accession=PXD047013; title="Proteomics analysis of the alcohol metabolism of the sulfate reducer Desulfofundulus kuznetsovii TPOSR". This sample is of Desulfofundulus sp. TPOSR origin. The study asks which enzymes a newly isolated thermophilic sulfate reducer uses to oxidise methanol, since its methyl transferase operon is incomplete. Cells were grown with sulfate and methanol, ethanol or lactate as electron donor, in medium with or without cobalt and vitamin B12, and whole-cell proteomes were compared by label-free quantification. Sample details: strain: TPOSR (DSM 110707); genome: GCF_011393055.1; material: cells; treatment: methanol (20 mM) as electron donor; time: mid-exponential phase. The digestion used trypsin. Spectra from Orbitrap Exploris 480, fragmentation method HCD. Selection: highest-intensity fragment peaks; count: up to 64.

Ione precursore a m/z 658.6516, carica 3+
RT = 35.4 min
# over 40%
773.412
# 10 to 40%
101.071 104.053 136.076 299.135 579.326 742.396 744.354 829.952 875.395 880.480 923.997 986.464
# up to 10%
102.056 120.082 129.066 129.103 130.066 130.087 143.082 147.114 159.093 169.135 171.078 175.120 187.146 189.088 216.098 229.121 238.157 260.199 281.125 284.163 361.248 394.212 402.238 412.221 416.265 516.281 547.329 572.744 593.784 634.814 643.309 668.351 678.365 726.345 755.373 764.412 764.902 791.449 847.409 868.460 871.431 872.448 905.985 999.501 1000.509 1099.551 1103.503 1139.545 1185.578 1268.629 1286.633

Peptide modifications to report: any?
None to report.

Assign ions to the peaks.
175.120 is y1; 416.265 is y3; 579.326 is y4; 742.396 is y5; 871.431 is y6; 986.464 is y7; 1099.551 is y8; 643.309 is b5; 744.354 is b6; 875.395 is b7; 1103.503 is b9; 726.345 is b6-H2O; 847.409 is a7; 101.071 is immonium Q; 102.056 is immonium E; 104.053 is immonium M; 136.076 is immonium Y

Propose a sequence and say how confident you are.
REELDTMLDEYYQIR, probability 0.99